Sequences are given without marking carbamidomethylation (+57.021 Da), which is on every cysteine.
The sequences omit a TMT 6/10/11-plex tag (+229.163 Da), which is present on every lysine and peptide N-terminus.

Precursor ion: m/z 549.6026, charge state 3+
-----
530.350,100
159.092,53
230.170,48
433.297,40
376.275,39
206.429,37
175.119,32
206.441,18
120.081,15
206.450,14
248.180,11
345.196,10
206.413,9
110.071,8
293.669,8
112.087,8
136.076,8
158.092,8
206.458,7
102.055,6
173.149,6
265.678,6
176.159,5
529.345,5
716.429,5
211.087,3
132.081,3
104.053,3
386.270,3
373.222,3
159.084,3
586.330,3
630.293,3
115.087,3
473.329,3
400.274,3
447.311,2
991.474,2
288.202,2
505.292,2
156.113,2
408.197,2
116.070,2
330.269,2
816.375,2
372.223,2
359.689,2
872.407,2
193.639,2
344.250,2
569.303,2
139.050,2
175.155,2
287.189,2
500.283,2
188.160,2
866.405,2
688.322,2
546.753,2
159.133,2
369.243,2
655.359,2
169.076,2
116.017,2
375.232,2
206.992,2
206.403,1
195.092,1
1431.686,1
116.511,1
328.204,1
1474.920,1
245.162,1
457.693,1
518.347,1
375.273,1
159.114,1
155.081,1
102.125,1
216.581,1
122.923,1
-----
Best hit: RMS[Phospho]CSWPGK
P(correct): 90%
Alternative assignments: RMSCS[Phospho]WPGK (prob. 10%)
Positional isomers that this scan does not fully resolve.
Mods: phosphorylation on S3; Precursor error: -1.0 ppm; Intensity explained: 52%; Bonds covered: 5 of 8; Neutral mass: 1645.786 Da; Order taken from the database: M2-S5
Fragment assignments (best match):
530.350: y3
159.092: immonium W
230.170: tag ion
433.297: y2
376.275: y1
293.669: b3-H3PO4++
112.087: immonium R-NH3
265.678: y3++
716.429: y4
104.053: immonium M
386.270: b1
586.330: b3-H3PO4
193.639: b1++
500.283: b2-NH3
155.081: int(PG)

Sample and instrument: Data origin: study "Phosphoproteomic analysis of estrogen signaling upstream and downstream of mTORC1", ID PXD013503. Source organism: Homo sapiens. Note that the instrument was Q Exactive.